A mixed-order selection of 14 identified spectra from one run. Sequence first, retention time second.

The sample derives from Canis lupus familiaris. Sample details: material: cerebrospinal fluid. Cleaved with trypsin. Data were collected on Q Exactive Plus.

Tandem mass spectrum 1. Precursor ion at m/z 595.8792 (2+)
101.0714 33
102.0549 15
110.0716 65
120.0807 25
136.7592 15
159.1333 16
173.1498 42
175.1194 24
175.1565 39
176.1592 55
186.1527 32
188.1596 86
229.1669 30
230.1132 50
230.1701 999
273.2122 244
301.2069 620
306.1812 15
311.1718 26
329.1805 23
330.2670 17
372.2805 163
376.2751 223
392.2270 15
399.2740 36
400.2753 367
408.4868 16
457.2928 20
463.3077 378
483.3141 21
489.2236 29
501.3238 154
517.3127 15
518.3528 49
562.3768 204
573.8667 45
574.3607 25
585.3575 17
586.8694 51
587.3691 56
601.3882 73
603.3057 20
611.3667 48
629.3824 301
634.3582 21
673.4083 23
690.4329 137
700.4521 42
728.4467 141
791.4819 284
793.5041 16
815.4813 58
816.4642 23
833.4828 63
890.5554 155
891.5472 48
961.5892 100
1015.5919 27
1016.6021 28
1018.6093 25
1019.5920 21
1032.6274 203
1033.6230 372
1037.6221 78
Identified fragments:
| m/z | ion |
|---|---|
| 376.2751 | y1 |
| 463.3077 | y2 |
| 562.3768 | y3 |
| 690.4329 | y4 |
| 791.4819 | y5 |
| 890.5554 | y6 |
| 301.2069 | b1 |
| 400.2753 | b2 |
| 501.3238 | b3 |
| 629.3824 | b4 |
| 728.4467 | b5 |
| 815.4813 | b6 |
| 673.4083 | y4-NH3 |
| 483.3141 | b3-H2O |
| 611.3667 | b4-H2O |
| 273.2122 | a1 |
| 372.2805 | a2 |
| 601.3882 | a4 |
| 700.4521 | a5 |
| 586.8694 | prec-H2O^2+ |
| 587.3691 | prec-NH3^2+ |
| 230.1132 | int. TQ |
| 311.1718 | int. VTQ-H2O |
| 329.1805 | int. VTQ |
| 101.0714 | imm(Q) |
| 230.1701 | cleaved tag |
Peptide matches:
1. [TMT6plex]-AVTQVSK[TMT6plex] (prob. 99%)
Retention time: 55.7 min

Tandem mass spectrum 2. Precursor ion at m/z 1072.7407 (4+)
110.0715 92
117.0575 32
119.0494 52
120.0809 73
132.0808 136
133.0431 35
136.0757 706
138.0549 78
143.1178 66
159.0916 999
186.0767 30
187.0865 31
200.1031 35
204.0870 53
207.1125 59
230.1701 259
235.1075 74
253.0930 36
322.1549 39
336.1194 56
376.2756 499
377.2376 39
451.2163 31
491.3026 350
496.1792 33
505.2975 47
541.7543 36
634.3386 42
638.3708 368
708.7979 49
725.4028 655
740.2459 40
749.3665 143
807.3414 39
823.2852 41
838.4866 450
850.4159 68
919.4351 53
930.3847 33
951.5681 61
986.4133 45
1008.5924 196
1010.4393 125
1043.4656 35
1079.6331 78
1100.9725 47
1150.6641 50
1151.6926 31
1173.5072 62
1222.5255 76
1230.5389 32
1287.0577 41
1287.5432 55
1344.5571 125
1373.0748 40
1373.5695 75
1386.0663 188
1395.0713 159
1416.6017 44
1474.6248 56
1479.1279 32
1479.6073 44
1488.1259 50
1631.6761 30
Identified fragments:
| m/z | ion |
|---|---|
| 376.2756 | y1 |
| 491.3026 | y2 |
| 638.3708 | y3 |
| 725.4028 | y4 |
| 838.4866 | y5 |
| 951.5681 | y6 |
| 1008.5924 | y7 |
| 1079.6331 | y8 |
| 1150.6641 | y9 |
| 377.2376 | b1 |
| 505.2975 | b2 |
| 634.3386 | b3 |
| 749.3665 | b4 |
| 850.4159 | b5 |
| 1010.4393 | b6 |
| 1173.5072 | b7 |
| 1230.5389 | b8 |
| 1416.6017 | b10 |
| 1631.6761 | b13 |
| 1043.4656 | b17^2+ |
| 1100.9725 | b18^2+ |
| 1222.5255 | b20^2+ |
| 1287.0577 | b21^2+ |
| 1344.5571 | b22^2+ |
| 1395.0713 | b23^2+ |
| 1488.1259 | b24^2+ |
| 1386.0663 | b23-H2O^2+ |
| 1479.1279 | b24-H2O^2+ |
| 1479.6073 | b24-NH3^2+ |
| 200.1031 | int. AAG |
| 207.1125 | int. YA-CO |
| 235.1075 | int. YA |
| 253.0930 | int. HD |
| 336.1194 | int. YGD |
| 496.1792 | int. HDQD |
| 110.0715 | imm(H) |
| 120.0809 | imm(F) |
| 133.0431 | imm(C(cam)) |
| 136.0757 | imm(Y) |
| 159.0916 | imm(W) |
| 230.1701 | cleaved tag |
Peptide matches:
1. [TMT6plex]-FQEDTC[Carbamidomethyl]YGDAGSAFAVHDQDEDTWYAAGILSFDK[TMT6plex] (prob. 99%)
Retention time: 114.2 min

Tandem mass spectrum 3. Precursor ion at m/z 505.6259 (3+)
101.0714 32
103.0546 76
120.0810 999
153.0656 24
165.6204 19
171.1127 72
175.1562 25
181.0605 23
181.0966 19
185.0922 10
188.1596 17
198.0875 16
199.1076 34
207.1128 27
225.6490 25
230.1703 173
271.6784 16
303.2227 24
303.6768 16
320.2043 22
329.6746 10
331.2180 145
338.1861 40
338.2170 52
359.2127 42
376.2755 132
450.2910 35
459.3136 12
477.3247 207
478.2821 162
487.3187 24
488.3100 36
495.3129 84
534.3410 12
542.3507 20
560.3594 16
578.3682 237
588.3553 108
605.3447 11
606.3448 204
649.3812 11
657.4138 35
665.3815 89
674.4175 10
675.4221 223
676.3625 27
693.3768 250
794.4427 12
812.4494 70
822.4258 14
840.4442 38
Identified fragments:
| m/z | ion |
|---|---|
| 376.2755 | y1 |
| 477.3247 | y2 |
| 578.3682 | y3 |
| 675.4221 | y4 |
| 338.2170 | y4^2+ |
| 331.2180 | b1 |
| 478.2821 | b2 |
| 606.3448 | b3 |
| 693.3768 | b4 |
| 840.4442 | b5 |
| 459.3136 | y2-H2O |
| 560.3594 | y3-H2O |
| 657.4138 | y4-H2O |
| 822.4258 | b5-H2O |
| 303.2227 | a1 |
| 450.2910 | a2 |
| 665.3815 | a4 |
| 812.4494 | a5 |
| 171.1127 | int. PT-CO |
| 181.0966 | int. PT-H2O |
| 199.1076 | int. PT |
| 101.0714 | imm(Q) |
| 120.0810 | imm(F) |
| 230.1703 | cleaved tag |
Peptide matches:
1. [TMT6plex]-TFQSFPTTK[TMT6plex] (prob. 99%)
Retention time: 78.2 min

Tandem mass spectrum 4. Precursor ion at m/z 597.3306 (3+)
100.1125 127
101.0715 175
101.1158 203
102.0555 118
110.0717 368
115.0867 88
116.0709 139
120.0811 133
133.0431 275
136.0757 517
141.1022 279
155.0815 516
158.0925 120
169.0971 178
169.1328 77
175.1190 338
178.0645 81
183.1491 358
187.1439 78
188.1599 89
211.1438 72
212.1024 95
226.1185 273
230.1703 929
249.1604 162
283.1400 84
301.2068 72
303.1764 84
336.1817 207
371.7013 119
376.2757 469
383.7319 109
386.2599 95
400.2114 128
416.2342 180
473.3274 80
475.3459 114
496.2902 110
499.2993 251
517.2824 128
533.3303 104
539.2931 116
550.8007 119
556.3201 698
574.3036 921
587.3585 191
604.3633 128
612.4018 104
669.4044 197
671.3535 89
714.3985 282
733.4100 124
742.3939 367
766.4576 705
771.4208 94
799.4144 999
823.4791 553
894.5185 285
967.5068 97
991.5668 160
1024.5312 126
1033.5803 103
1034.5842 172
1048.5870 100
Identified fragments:
| m/z | ion |
|---|---|
| 175.1190 | y1 |
| 303.1764 | y3 |
| 499.2993 | y5 |
| 556.3201 | y6 |
| 669.4044 | y7 |
| 766.4576 | y8 |
| 383.7319 | y8^2+ |
| 823.4791 | y9 |
| 894.5185 | y10 |
| 991.5668 | y11 |
| 496.2902 | y11^2+ |
| 1048.5870 | y12 |
| 416.2342 | b2 |
| 517.2824 | b3 |
| 574.3036 | b4 |
| 671.3535 | b5 |
| 742.3939 | b6 |
| 799.4144 | b7 |
| 967.5068 | b9 |
| 1024.5312 | b10 |
| 158.0925 | y1-NH3 |
| 539.2931 | y6-NH3 |
| 714.3985 | a6 |
| 771.4208 | a7 |
| 141.1022 | int. PA-CO |
| 155.0815 | int. GP |
| 169.0971 | int. PA |
| 183.1491 | int. PI-CO |
| 211.1438 | int. PI |
| 226.1185 | int. GPA |
| 283.1400 | int. GPAG |
| 102.0555 | imm(E) |
| 230.1703 | cleaved tag |
Peptide matches:
1. [TMT6plex]-GETGPAGPAGPIGPVGAR (prob. 99%)
Retention time: 68.8 min

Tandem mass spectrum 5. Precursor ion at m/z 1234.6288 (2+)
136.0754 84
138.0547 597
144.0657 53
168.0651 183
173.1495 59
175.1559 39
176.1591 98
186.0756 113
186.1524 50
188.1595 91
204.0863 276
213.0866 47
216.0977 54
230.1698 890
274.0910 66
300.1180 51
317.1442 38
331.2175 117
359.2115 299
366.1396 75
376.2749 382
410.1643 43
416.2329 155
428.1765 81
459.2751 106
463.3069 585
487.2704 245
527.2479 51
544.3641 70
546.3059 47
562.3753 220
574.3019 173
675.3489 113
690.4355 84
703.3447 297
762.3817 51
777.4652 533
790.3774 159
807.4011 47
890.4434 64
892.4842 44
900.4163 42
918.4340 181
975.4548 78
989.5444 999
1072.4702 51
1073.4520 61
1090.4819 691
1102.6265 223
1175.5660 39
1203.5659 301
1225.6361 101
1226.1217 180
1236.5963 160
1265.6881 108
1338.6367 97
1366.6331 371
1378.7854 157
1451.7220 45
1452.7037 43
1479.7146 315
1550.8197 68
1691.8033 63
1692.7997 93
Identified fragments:
| m/z | ion |
|---|---|
| 376.2749 | y1 |
| 463.3069 | y2 |
| 562.3753 | y3 |
| 690.4355 | y4 |
| 777.4652 | y5 |
| 892.4842 | y6 |
| 989.5444 | y7 |
| 1102.6265 | y8 |
| 1265.6881 | y9 |
| 1378.7854 | y10 |
| 1550.8197 | y12 |
| 359.2115 | b1 |
| 416.2329 | b2 |
| 487.2704 | b3 |
| 574.3019 | b4 |
| 703.3447 | b5 |
| 790.3774 | b6 |
| 918.4340 | b7 |
| 975.4548 | b8 |
| 1090.4819 | b9 |
| 1203.5659 | b10 |
| 1366.6331 | b11 |
| 1479.7146 | b12 |
| 1691.8033 | b14 |
| 544.3641 | y3-H2O |
| 900.4163 | b7-H2O |
| 1072.4702 | b9-H2O |
| 1073.4520 | b9-NH3 |
| 331.2175 | a1 |
| 459.2751 | a3 |
| 546.3059 | a4 |
| 675.3489 | a5 |
| 762.3817 | a6 |
| 890.4434 | a7 |
| 1175.5660 | a10 |
| 1338.6367 | a11 |
| 1451.7220 | a12 |
| 1226.1217 | prec-NH3^2+ |
| 213.0866 | int. PD |
| 216.0977 | int. SQ |
| 300.1180 | int. PDS |
| 428.1765 | int. PDSQ |
| 527.2479 | int. PDSQV |
| 136.0754 | imm(Y) |
| 230.1698 | cleaved tag |
| 1692.7997 | b14 M+1 |
Peptide matches:
1. [TMT6plex]-EGASESQGDLYLPDSQVSK[TMT6plex] (prob. 99%)
Retention time: 81.0 min

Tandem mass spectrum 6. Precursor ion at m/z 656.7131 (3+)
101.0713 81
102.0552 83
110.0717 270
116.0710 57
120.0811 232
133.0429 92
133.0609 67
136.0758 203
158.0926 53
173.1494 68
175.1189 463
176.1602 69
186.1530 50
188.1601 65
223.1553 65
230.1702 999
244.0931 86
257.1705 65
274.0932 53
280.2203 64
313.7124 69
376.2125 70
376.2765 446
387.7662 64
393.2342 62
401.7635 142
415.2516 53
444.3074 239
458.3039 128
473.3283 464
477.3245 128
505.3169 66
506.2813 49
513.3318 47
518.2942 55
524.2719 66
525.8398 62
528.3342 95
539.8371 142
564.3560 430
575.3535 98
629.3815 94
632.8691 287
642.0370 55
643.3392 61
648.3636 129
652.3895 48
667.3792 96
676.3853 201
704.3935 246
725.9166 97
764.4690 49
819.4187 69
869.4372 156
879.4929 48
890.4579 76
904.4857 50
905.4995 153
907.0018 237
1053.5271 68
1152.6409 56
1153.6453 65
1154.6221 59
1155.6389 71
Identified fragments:
| m/z | ion |
|---|---|
| 175.1189 | y1 |
| 518.2942 | y4 |
| 704.3935 | y6 |
| 819.4187 | y7 |
| 890.4579 | y8 |
| 1053.5271 | y9 |
| 401.7635 | b4^2+ |
| 458.3039 | b5^2+ |
| 539.8371 | b6^2+ |
| 575.3535 | b7^2+ |
| 632.8691 | b8^2+ |
| 676.3853 | b9^2+ |
| 725.9166 | b10^2+ |
| 158.0926 | y1-NH3 |
| 667.3792 | b9-H2O^2+ |
| 102.0552 | imm(E) |
| 136.0758 | imm(Y) |
| 230.1702 | cleaved tag |
Peptide matches:
1. [TMT6plex]-K[TMT6plex]TGGIYADSVLTER (prob. 99%)
Retention time: 72.4 min

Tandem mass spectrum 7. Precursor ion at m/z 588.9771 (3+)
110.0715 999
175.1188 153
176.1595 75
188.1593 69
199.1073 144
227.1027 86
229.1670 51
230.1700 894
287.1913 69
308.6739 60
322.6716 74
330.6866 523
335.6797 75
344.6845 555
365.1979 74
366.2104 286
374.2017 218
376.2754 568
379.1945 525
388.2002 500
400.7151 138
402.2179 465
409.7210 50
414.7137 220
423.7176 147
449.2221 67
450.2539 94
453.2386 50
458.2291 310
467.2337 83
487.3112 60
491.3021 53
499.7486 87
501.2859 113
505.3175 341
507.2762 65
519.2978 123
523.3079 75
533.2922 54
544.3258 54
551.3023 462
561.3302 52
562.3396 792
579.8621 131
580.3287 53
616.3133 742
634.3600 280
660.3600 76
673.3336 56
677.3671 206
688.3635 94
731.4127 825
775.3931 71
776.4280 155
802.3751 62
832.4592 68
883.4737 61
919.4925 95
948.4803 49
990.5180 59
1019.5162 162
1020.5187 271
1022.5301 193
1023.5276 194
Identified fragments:
| m/z | ion |
|---|---|
| 376.2754 | y1 |
| 505.3175 | y2 |
| 634.3600 | y3 |
| 731.4127 | y4 |
| 366.2104 | y4^2+ |
| 832.4592 | y5 |
| 919.4925 | y6 |
| 450.2539 | b2 |
| 551.3023 | b3 |
| 688.3635 | b4 |
| 344.6845 | b4^2+ |
| 775.3931 | b5 |
| 388.2002 | b5^2+ |
| 423.7176 | b6^2+ |
| 467.2337 | b7^2+ |
| 487.3112 | y2-H2O |
| 533.2922 | b3-H2O |
| 335.6797 | b4-H2O^2+ |
| 379.1945 | b5-H2O^2+ |
| 414.7137 | b6-H2O^2+ |
| 458.2291 | b7-H2O^2+ |
| 523.3079 | a3 |
| 199.1073 | int. TP |
| 227.1027 | int. PE |
| 110.0715 | imm(H) |
| 230.1700 | cleaved tag |
Peptide matches:
1. [TMT6plex]-YGTHSASTPEEK[TMT6plex] (prob. 99%)
Retention time: 47.9 min

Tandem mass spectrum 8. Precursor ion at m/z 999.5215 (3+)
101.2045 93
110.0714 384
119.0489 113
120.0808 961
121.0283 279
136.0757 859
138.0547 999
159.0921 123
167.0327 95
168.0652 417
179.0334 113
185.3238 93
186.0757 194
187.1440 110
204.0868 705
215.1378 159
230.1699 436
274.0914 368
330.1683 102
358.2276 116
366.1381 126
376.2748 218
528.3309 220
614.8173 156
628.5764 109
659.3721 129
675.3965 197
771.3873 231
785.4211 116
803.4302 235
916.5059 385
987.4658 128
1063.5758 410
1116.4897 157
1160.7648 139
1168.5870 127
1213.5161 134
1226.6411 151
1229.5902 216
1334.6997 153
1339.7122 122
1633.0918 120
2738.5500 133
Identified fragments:
| m/z | ion |
|---|---|
| 771.3873 | y6 |
| 987.4658 | y8 |
| 1116.4897 | y9 |
| 1229.5902 | y10 |
| 358.2276 | b1 |
| 528.3309 | b3 |
| 659.3721 | b4 |
| 803.4302 | b6 |
| 916.5059 | b7 |
| 1063.5758 | b8 |
| 1226.6411 | b9 |
| 1339.7122 | b10 |
| 785.4211 | b6-H2O |
| 187.1440 | int. LT-CO |
| 215.1378 | int. LT |
| 110.0714 | imm(H) |
| 120.0808 | imm(F) |
| 136.0757 | imm(Y) |
| 230.1699 | cleaved tag |
Peptide matches:
1. [TMT6plex]-QVAMGSLFYLTLDVLETDC[Carbamidomethyl]HVLSR (prob. 99%)
Retention time: 133.4 min

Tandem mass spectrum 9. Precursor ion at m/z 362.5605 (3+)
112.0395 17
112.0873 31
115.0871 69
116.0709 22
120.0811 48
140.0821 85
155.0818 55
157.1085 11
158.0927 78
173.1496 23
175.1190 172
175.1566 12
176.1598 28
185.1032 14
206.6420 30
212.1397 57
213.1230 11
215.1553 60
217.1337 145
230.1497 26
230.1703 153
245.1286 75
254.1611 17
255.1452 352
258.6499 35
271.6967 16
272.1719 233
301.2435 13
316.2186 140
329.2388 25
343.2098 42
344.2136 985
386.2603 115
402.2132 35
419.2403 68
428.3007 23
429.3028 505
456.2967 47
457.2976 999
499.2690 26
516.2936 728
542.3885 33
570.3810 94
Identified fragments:
| m/z | ion |
|---|---|
| 175.1190 | y1 |
| 272.1719 | y2 |
| 419.2403 | y3 |
| 516.2936 | y4 |
| 258.6499 | y4^2+ |
| 344.2136 | b1 |
| 457.2976 | b2 |
| 570.3810 | b3 |
| 157.1085 | y1-H2O |
| 158.0927 | y1-NH3 |
| 254.1611 | y2-H2O |
| 255.1452 | y2-NH3 |
| 402.2132 | y3-NH3 |
| 499.2690 | y4-NH3 |
| 316.2186 | a1 |
| 429.3028 | a2 |
| 542.3885 | a3 |
| 217.1337 | int. PF-CO |
| 245.1286 | int. PF |
| 112.0873 | imm(R-NH3) |
| 120.0811 | imm(F) |
| 230.1703 | cleaved tag |
Peptide matches:
1. [TMT6plex]-NIIPFPR (prob. 99%)
Retention time: 85.3 min

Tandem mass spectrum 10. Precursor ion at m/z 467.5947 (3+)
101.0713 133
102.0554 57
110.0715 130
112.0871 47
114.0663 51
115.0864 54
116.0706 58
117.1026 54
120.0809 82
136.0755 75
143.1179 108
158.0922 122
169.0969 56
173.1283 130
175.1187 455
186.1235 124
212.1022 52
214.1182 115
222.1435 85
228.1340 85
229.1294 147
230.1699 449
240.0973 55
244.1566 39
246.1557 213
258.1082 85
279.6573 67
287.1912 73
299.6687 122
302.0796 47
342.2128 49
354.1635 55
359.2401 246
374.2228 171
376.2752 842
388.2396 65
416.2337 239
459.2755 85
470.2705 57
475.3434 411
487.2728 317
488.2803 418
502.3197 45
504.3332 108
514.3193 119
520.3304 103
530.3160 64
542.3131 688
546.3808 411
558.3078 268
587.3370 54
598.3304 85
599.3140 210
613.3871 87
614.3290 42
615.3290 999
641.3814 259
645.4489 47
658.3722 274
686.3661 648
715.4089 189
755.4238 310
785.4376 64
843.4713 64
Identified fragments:
| m/z | ion |
|---|---|
| 175.1187 | y1 |
| 246.1557 | y2 |
| 359.2401 | y3 |
| 488.2803 | y4 |
| 715.4089 | y6 |
| 843.4713 | y8 |
| 287.1912 | b1 |
| 416.2337 | b2 |
| 487.2728 | b3 |
| 558.3078 | b4 |
| 615.3290 | b5 |
| 686.3661 | b6 |
| 785.4376 | b7 |
| 158.0922 | y1-NH3 |
| 229.1294 | y2-NH3 |
| 342.2128 | y3-NH3 |
| 470.2705 | y4-H2O |
| 598.3304 | y5-H2O |
| 599.3140 | y5-NH3 |
| 299.6687 | y5-H2O^2+ |
| 388.2396 | a2 |
| 459.2755 | a3 |
| 530.3160 | a4 |
| 587.3370 | a5 |
| 658.3722 | a6 |
| 228.1340 | int. VQ |
| 240.0973 | int. QE-H2O |
| 258.1082 | int. QE |
| 101.0713 | imm(Q) |
| 102.0554 | imm(E) |
| 112.0871 | imm(R-NH3) |
| 230.1699 | cleaved tag |
Peptide matches:
1. [TMT6plex]-GEAAGAVQELAR (prob. 99%)
Probable co-eluting peptide: [TMT6plex]-GSPAVNVAVK[TMT6plex], charge 3, m/z 467.29; its peaks: b2 374.2228, y1 376.2752, y2 475.3434, b4 542.3131, y3 546.3808, b5 641.3814, y4 645.4489, b6 755.4238
Retention time: 67.4 min

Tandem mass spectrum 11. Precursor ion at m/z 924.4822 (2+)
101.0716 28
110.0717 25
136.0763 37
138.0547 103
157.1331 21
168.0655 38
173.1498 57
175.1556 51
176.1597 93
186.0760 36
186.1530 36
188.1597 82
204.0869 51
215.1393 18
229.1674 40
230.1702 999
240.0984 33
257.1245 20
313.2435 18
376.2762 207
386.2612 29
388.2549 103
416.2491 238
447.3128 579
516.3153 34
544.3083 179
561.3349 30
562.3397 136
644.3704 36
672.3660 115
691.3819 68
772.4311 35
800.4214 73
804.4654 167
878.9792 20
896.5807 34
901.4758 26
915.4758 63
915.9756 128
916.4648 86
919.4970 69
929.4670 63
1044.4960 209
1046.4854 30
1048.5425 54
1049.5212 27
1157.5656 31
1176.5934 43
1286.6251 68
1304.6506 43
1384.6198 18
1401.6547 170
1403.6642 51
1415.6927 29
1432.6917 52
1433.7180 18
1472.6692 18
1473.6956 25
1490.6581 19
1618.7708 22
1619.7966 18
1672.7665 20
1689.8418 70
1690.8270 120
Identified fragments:
| m/z | ion |
|---|---|
| 376.2762 | y1 |
| 447.3128 | y2 |
| 562.3397 | y3 |
| 691.3819 | y4 |
| 804.4654 | y5 |
| 919.4970 | y6 |
| 1048.5425 | y7 |
| 1176.5934 | y8 |
| 1304.6506 | y9 |
| 416.2491 | b1 |
| 544.3083 | b2 |
| 672.3660 | b3 |
| 800.4214 | b4 |
| 929.4670 | b5 |
| 1044.4960 | b6 |
| 1286.6251 | b8 |
| 1401.6547 | b9 |
| 1472.6692 | b10 |
| 901.4758 | y6-H2O |
| 1415.6927 | y10-NH3 |
| 1384.6198 | b9-NH3 |
| 388.2549 | a1 |
| 516.3153 | a2 |
| 644.3704 | a3 |
| 772.4311 | a4 |
| 915.4758 | prec-H2O^2+ |
| 915.9756 | prec-NH3^2+ |
| 257.1245 | int. QQ |
| 101.0716 | imm(Q) |
| 230.1702 | cleaved tag |
Peptide matches:
1. [TMT6plex]-WQQQEDLEDAK[TMT6plex] (prob. 99%)
Retention time: 75.7 min

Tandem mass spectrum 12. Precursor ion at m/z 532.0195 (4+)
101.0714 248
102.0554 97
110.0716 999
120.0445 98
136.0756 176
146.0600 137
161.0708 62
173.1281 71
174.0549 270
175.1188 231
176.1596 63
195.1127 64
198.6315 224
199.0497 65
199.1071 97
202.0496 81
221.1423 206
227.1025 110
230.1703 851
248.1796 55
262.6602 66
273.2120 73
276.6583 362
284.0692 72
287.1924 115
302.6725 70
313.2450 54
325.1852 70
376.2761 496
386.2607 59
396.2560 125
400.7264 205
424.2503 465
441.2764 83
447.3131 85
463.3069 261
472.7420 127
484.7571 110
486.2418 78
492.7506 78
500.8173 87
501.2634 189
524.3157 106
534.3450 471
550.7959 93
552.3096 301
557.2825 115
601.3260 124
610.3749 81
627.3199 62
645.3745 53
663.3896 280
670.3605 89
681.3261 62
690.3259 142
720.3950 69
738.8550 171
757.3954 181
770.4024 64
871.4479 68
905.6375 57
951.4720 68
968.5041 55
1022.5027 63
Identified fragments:
| m/z | ion |
|---|---|
| 175.1188 | y1 |
| 486.2418 | y4 |
| 557.2825 | y5 |
| 670.3605 | y6 |
| 757.3954 | y7 |
| 951.4720 | y9 |
| 1022.5027 | y10 |
| 690.3259 | y13^2+ |
| 738.8550 | y14^2+ |
| 287.1924 | b1 |
| 424.2503 | b2 |
| 552.3096 | b3 |
| 276.6583 | b3^2+ |
| 325.1852 | b4^2+ |
| 681.3261 | y13-H2O^2+ |
| 396.2560 | a2 |
| 524.3157 | a3 |
| 101.0714 | imm(Q) |
| 102.0554 | imm(E) |
| 110.0716 | imm(H) |
| 230.1703 | cleaved tag |
Peptide matches:
1. [TMT6plex]-GHQPPPEMAGHSLASSHR (prob. 99%)
Retention time: 47.5 min

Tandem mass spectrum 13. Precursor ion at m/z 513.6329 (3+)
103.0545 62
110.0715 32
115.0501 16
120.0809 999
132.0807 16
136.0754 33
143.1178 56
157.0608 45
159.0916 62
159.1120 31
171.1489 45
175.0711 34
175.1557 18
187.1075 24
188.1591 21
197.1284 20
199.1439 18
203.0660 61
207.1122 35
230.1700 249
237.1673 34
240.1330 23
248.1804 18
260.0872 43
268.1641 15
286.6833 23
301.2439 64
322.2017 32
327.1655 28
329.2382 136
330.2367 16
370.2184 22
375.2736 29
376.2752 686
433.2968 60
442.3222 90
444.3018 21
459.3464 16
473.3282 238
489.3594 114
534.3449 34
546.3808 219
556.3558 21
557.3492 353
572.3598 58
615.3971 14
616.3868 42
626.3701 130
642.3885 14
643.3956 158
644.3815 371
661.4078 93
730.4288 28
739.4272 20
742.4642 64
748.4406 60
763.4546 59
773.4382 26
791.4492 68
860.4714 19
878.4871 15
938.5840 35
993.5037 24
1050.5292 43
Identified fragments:
| m/z | ion |
|---|---|
| 376.2752 | y1 |
| 489.3594 | y2 |
| 546.3808 | y3 |
| 661.4078 | y4 |
| 748.4406 | y5 |
| 791.4492 | b5 |
| 878.4871 | b6 |
| 993.5037 | b7 |
| 1050.5292 | b8 |
| 643.3956 | y4-H2O |
| 644.3815 | y4-NH3 |
| 322.2017 | y4-H2O^2+ |
| 730.4288 | y5-H2O |
| 773.4382 | b5-H2O |
| 860.4714 | b6-H2O |
| 763.4546 | a5 |
| 260.0872 | int. SDG |
| 136.0754 | imm(Y) |
| 230.1700 | cleaved tag |
Peptide matches:
1. [TMT6plex]-TVPTYSDGLK[TMT6plex] (prob. 95%)
Retention time: 93.7 min

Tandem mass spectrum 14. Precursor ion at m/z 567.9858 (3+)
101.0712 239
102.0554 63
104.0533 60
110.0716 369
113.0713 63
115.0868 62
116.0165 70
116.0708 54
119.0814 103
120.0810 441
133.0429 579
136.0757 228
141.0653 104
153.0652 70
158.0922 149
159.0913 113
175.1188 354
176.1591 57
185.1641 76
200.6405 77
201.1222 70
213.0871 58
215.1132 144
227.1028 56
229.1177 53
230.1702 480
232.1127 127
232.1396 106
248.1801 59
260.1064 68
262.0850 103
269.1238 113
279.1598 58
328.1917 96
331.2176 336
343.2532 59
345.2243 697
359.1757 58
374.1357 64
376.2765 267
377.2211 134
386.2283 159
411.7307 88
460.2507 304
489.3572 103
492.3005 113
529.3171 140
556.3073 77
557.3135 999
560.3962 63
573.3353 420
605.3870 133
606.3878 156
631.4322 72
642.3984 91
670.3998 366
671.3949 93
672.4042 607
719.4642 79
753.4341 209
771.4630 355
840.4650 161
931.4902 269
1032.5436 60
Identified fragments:
| m/z | ion |
|---|---|
| 175.1188 | y1 |
| 232.1396 | y2 |
| 345.2243 | y3 |
| 460.2507 | y4 |
| 573.3353 | y5 |
| 672.4042 | y6 |
| 1032.5436 | y9 |
| 331.2176 | b1 |
| 557.3135 | b3 |
| 670.3998 | b4 |
| 158.0922 | y1-NH3 |
| 215.1132 | y2-NH3 |
| 556.3073 | y5-NH3 |
| 753.4341 | b5-H2O |
| 529.3171 | a3 |
| 642.3984 | a4 |
| 201.1222 | int. LD-CO |
| 227.1028 | int. PE |
| 229.1177 | int. LD |
| 232.1127 | int. C[Carbamidomethyl]V-CO |
| 260.1064 | int. C[Carbamidomethyl]V |
| 262.0850 | int. TC[Carbamidomethyl] |
| 359.1757 | int. C[Carbamidomethyl]VV |
| 102.0554 | imm(E) |
| 133.0429 | imm(C(cam)) |
| 230.1702 | cleaved tag |
Peptide matches:
1. [TMT6plex]-TPEITC[Carbamidomethyl]VVLDLGR (prob. 99%)
Retention time: 103.1 min